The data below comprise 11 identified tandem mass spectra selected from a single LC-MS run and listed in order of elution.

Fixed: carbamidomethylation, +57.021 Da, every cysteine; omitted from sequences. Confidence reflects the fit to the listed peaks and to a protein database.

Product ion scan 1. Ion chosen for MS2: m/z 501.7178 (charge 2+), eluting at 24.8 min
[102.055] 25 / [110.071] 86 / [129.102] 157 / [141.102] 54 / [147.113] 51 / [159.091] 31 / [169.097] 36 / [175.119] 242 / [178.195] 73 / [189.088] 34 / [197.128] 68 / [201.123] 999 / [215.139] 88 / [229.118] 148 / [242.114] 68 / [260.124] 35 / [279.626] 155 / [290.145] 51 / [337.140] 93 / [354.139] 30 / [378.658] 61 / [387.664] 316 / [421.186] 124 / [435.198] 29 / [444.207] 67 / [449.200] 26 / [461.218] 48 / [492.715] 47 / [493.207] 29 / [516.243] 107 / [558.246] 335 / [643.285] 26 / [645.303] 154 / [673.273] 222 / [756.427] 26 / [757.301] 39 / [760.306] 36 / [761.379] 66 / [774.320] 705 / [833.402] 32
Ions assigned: 175.119 = y1 | 290.145 = y2 | 421.186 = y3 | 558.246 = y4 | 279.626 = y4²⁺ | 673.273 = y5 | 337.140 = y5²⁺ | 774.320 = y6 | 387.664 = y6²⁺ | 444.207 = y7²⁺ | 229.118 = b2 | 757.301 = y6-NH3 | 378.658 = y6-H2O²⁺ | 435.198 = y7-H2O²⁺ | 201.123 = a2 | 492.715 = prec-H2O²⁺ | 493.207 = prec-NH3²⁺ | 197.128 = int(IT-H2O) | 215.139 = int(IT) | 354.139 = int(TDH) | 110.071 = immonium H
Matches:
* DITDHMDR [99%]
Mods: none
Elemental formula: C39H63N13O16S
Precursor error: -2.6 ppm

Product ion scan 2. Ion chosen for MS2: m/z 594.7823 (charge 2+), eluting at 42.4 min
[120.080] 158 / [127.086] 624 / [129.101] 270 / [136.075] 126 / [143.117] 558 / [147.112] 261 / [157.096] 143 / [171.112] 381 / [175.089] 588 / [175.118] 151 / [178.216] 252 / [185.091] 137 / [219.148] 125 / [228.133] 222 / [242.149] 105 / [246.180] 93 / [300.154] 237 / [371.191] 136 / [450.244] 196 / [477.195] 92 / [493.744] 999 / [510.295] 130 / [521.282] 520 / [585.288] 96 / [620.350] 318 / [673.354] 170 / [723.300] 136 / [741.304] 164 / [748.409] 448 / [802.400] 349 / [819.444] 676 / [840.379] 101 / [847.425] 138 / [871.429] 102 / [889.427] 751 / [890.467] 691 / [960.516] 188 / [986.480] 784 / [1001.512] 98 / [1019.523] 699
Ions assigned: 147.112 = y1 | 246.180 = y2 | 510.295 = y4 | 673.354 = y5 | 802.400 = y6 | 889.427 = y7 | 986.480 = y8 | 493.744 = y8²⁺ | 129.101 = y1-H2O | 175.089 = a2 | 477.195 = int(PSEY) | 741.304 = int(PSEYTY) | 136.075 = immonium Y
Matches:
* AMPSEYTYVK [99%]
Mods: none
Elemental formula: C54H81N11O17S
Precursor error: -2.7 ppm
Likely co-fragmented peptide: AVEAAQVAFQR (2+, m/z 595.32): 171.112 = b2 | 175.118 = y1 | 300.154 = b3 | 371.191 = b4 | 450.244 = y3 | 521.282 = y4 | 620.350 = y5 | 748.409 = y6 | 819.444 = y7 | 1019.523 = y9

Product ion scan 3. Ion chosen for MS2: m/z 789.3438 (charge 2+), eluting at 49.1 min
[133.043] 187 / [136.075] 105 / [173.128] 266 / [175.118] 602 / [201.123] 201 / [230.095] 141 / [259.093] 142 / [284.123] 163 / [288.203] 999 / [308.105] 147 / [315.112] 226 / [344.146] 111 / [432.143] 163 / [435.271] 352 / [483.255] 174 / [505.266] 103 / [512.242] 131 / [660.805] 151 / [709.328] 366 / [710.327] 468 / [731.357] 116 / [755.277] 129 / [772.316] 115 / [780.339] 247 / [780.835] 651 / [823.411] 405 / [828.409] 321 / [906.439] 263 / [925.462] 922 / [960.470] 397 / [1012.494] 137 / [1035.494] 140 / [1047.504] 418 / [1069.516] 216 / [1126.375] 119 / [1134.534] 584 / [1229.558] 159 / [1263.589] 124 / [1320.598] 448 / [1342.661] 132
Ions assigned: 175.118 = y1 | 288.203 = y2 | 435.271 = y3 | 710.327 = y5 | 823.411 = y6 | 960.470 = y7 | 1047.504 = y8 | 1134.534 = y9 | 1320.598 = y11 | 660.805 = y11²⁺ | 709.328 = y12²⁺ | 315.112 = b3 | 755.277 = b7 | 133.043 = a1 | 230.095 = a2 | 780.339 = prec-H2O²⁺ | 780.835 = prec-NH3²⁺ | 284.123 = int(PGE)
Matches:
* CPGESSHICDFIR [99%]
Mods: only the fixed ones
Elemental formula: C65H100N20O22S2
Precursor error: -2.0 ppm

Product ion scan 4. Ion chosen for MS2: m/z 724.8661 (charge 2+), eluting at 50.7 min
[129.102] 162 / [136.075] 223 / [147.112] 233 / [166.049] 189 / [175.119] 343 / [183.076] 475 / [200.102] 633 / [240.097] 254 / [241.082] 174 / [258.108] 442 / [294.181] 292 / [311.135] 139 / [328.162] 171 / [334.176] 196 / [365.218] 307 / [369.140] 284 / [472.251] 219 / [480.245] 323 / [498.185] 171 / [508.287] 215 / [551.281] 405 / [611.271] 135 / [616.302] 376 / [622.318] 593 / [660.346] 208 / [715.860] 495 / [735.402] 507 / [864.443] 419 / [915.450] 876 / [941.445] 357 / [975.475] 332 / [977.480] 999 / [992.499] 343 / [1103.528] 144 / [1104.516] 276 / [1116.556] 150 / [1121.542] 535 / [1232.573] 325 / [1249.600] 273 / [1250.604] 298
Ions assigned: 175.119 = y1 | 508.287 = y4 | 977.480 = y8 | 660.346 = y11²⁺ | 472.251 = b4 | 941.445 = b8 | 1104.516 = b9 | 1116.556 = y9-NH3 | 715.860 = prec-H2O²⁺ | 334.176 = int(YIG) | 136.075 = immonium Y
Matches:
* ESVRPGWEYIGR [90%]
Mods: none
Elemental formula: C65H97N19O19
Precursor error: -2.2 ppm
Likely co-fragmented peptide: AQQEQELAADAFK (2+, m/z 724.85): 147.112 = y1 | 200.102 = b2 | 294.181 = y2 | 328.162 = b3 | 365.218 = y3 | 480.245 = y4 | 551.281 = y5 | 622.318 = y6 | 735.402 = y7 | 864.443 = y8 | 992.499 = y9 | 1121.542 = y10 | 1249.600 = y11

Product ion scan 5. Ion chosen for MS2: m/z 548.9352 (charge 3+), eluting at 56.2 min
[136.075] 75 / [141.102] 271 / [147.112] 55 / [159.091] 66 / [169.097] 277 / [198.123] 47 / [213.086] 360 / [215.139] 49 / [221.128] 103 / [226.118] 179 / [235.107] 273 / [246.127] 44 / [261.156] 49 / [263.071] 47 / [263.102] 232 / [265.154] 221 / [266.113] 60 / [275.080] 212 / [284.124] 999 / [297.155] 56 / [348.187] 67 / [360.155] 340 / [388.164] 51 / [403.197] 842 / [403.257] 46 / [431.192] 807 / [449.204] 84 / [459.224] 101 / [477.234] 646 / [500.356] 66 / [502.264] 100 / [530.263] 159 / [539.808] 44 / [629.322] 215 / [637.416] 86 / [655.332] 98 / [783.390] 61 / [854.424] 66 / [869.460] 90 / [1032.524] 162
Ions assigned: 147.112 = y1 | 655.332 = y5 | 869.460 = y7 | 1032.524 = y8 | 629.322 = y10²⁺ | 275.080 = b2 | 388.164 = b3 | 136.075 = immonium Y | 159.091 = immonium W
Matches:
* NCIPQYTLGHWQK [90%]
Mods: only the fixed ones
Elemental formula: C74H109N21O20S
Precursor error: -2.5 ppm

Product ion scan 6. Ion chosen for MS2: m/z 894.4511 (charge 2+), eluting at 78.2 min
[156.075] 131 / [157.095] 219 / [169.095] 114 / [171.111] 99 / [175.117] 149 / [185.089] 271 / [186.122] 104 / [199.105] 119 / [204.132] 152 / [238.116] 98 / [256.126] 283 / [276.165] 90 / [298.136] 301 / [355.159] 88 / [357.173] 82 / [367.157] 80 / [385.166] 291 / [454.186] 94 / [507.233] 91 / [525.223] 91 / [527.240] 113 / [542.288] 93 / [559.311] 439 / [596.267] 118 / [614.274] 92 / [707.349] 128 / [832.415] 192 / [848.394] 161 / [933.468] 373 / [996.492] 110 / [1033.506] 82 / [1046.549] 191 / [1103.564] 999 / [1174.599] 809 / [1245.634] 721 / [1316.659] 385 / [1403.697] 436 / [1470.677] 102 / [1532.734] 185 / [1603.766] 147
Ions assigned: 175.117 = y1 | 276.165 = y2 | 559.311 = y5 | 832.415 = y7 | 933.468 = y8 | 1046.549 = y9 | 1103.564 = y10 | 1174.599 = y11 | 1245.634 = y12 | 1403.697 = y14 | 185.089 = b2 | 256.126 = b3 | 385.166 = b4 | 614.274 = b7 | 542.288 = y5-NH3 | 238.116 = b3-H2O | 367.157 = b4-H2O | 454.186 = b5-H2O | 525.223 = b6-H2O | 157.095 = a2 | 357.173 = a4 | 298.136 = int(PAE) | 527.240 = int(PAESAA)
Matches:
* SPAESAAAGLTCLPSVTR [99%]
Mods: only the fixed ones
Elemental formula: C74H126N22O27S
Precursor error: -0.4 ppm

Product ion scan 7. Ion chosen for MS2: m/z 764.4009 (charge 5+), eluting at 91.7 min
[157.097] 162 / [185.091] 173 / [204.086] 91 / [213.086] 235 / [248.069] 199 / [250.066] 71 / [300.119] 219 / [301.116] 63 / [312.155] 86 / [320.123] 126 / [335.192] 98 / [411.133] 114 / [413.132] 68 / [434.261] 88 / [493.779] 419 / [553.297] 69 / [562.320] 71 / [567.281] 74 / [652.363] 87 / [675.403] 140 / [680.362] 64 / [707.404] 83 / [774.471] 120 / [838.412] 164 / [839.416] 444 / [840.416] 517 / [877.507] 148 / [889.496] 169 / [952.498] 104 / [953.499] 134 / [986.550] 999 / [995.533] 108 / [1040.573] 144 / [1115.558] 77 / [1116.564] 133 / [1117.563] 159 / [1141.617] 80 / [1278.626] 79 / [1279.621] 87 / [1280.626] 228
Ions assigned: 335.192 = y3 | 434.261 = y4 | 562.320 = y5 | 675.403 = y6 | 774.471 = y7 | 889.496 = y8 | 986.550 = y9 | 493.779 = y9²⁺ | 185.091 = b2 | 300.119 = b3 | 567.281 = b6 | 680.362 = b7 | 157.097 = a2 | 652.363 = a7 | 213.086 = int(PD) | 312.155 = int(PDV) | 553.297 = int(PDVLQ)
Matches:
* SPDPGILAYKPGSESVHTVDKPTSPSAIPDVLQVSTK [90%]
Mods: none
Elemental formula: C169H273N43O57
Precursor error: -2.7 ppm

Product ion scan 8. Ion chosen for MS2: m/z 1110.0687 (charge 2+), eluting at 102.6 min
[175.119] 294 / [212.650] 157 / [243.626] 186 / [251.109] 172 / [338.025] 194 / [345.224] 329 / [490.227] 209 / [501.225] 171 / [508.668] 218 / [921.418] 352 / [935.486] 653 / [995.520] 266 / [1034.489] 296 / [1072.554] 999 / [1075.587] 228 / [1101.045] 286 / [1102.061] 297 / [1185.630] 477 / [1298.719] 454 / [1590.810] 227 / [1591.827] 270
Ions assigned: 175.119 = y1 | 345.224 = y3 | 935.486 = y8 | 1072.554 = y9 | 1185.630 = y10 | 1298.719 = y11 | 1590.810 = y13 | 921.418 = b7 | 1034.489 = b8 | 1101.045 = prec-H2O²⁺ | 490.227 = int(LNFD)
Matches:
* KEIEEYELLHTLNFDAVR [90%]
Mods: none
Elemental formula: C100H155N25O32
Precursor error: -1.9 ppm

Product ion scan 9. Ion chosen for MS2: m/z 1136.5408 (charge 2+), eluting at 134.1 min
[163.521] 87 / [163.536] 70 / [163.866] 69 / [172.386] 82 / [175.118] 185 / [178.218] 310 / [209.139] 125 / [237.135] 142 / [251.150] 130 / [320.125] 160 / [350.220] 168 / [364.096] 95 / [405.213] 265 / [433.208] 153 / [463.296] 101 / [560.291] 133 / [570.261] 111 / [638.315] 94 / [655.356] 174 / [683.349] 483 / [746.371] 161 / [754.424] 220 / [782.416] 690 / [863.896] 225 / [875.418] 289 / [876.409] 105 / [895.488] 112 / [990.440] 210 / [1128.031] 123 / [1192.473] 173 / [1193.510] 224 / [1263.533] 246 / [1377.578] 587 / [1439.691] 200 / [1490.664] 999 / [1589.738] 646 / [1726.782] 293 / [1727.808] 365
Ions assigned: 175.118 = y1 | 560.291 = y4 | 746.371 = y5 | 875.418 = y6 | 990.440 = y7 | 1263.533 = y10 | 1377.578 = y11 | 1490.664 = y12 | 1589.738 = y13 | 1726.782 = y14 | 863.896 = y14²⁺ | 320.125 = b3 | 433.208 = b4 | 683.349 = b6 | 782.416 = b7 | 405.213 = a4 | 655.356 = a6 | 754.424 = a7 | 1128.031 = prec-NH3²⁺ | 209.139 = int(HV-CO) | 237.135 = int(HV) | 251.150 = int(LH) | 350.220 = int(LHV)
Matches:
* FGDILHVINASDDEWWQAR [99%]
Mods: none
Elemental formula: C103H146N28O31
Precursor error: -1.7 ppm

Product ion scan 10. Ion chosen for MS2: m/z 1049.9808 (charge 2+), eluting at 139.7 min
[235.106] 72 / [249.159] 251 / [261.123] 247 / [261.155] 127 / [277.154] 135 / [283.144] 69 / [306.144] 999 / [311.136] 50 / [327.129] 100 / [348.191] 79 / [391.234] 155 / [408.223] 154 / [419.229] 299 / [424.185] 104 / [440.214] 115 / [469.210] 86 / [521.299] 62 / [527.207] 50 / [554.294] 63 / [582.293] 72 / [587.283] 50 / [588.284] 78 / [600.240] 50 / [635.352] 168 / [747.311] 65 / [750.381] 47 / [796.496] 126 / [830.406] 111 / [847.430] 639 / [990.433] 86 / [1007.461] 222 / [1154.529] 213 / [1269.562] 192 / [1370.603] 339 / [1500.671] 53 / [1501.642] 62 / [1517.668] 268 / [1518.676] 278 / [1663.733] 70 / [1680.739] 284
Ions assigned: 261.155 = y2 | 408.223 = y3 | 635.352 = y5 | 750.381 = y6 | 847.430 = y7 | 1007.461 = y8 | 1154.529 = y9 | 1269.562 = y10 | 1370.603 = y11 | 1517.668 = y12 | 1680.739 = y13 | 306.144 = b3 | 419.229 = b4 | 582.293 = b5 | 830.406 = b7 | 990.433 = y8-NH3 | 391.234 = a4 | 554.294 = a5 | 235.106 = int(AY) | 249.159 = int(YI-CO) | 277.154 = int(YI) | 283.144 = int(YF-CO) | 311.136 = int(YF) | 327.129 = int(PDN) | 348.191 = int(AYI) | 440.214 = int(YIY) | 587.283 = int(YIYF) | 1518.676 = y12+i
Matches:
* AAYIYFTDFCPDNLFNK [99%]
Mods: only the fixed ones
Elemental formula: C99H135N21O28S
Precursor error: -1.7 ppm

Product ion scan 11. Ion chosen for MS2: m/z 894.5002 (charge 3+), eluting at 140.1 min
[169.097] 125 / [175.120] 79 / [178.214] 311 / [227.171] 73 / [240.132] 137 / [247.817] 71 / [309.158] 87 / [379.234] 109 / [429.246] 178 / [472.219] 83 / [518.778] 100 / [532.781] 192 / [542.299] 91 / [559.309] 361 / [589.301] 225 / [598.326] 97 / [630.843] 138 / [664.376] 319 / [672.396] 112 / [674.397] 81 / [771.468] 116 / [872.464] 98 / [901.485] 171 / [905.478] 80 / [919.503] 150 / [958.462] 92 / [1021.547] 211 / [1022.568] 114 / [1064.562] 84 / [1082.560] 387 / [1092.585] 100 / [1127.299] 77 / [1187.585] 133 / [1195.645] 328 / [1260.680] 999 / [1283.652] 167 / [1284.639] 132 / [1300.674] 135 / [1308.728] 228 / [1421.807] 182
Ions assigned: 559.309 = y5 | 672.396 = y6 | 771.468 = y7 | 1021.547 = y9 | 1092.585 = y10 | 1260.680 = y12 | 630.843 = y12²⁺ | 664.376 = b7 | 919.503 = b10 | 1082.560 = b11 | 1195.645 = b12 | 598.326 = b12²⁺ | 1308.728 = b13 | 1421.807 = b14 | 901.485 = b10-H2O | 1064.562 = b11-H2O | 532.781 = b11-H2O²⁺ | 169.097 = int(PA) | 240.132 = int(PAA)
Matches:
* SLVHAGVPASYLLIPAASYVLPEVSK [90%]
Mods: none
Elemental formula: C126H201N29O35
Precursor error: -1.9 ppm

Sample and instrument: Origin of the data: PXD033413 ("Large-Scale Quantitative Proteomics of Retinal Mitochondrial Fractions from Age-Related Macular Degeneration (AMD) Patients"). The sample under study is from Homo sapiens. Conditions of this sample: material: retinal pigment epithelium, organelle-enriched fraction; clinical group: no AMD (Minnesota Grading System stage 1). The sample was digested using trypsin. Spectrometer: Orbitrap Fusion Lumos.